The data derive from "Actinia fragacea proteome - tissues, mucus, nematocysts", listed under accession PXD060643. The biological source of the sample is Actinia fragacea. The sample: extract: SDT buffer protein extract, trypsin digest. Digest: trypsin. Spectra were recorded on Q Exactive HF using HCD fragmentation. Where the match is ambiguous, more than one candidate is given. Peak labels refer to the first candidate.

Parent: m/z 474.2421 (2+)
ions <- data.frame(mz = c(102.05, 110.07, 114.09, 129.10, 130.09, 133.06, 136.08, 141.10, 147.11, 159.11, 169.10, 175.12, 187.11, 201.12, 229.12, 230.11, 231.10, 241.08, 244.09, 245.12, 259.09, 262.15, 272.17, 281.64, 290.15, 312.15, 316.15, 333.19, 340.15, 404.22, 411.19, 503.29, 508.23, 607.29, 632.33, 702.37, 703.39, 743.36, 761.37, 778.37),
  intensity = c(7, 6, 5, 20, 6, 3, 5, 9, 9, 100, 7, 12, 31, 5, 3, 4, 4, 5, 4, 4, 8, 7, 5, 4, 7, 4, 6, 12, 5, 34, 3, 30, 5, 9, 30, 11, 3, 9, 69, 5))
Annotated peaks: 175.12 -> y1 | 262.15 -> y2 | 333.19 -> y3 | 404.22 -> y4 | 503.29 -> y5 | 632.33 -> y6 | 761.37 -> y7 | 187.11 -> b2 | 316.15 -> b3 | 245.12 -> y2-NH3 | 743.36 -> y7-H2O | 169.10 -> b2-H2O | 159.11 -> a2 | 201.12 -> int(VE-CO) | 229.12 -> int(VE) | 230.11 -> int(AAS) | 231.10 -> int(EE-CO) | 241.08 -> int(EE-H2O) | 259.09 -> int(EE) | 102.05 -> imm(E)
First choice: SVEEVAASR [secure, 99%]
Formula: C38H66N12O16; Calculated mass: 946.4720 Da; Share of listed intensity explained: 75%; Cleavages seen: 7 of 8; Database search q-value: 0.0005; Precursor neutral mass: 946.470 Da; Order not fixed by the main ion series: S1-V2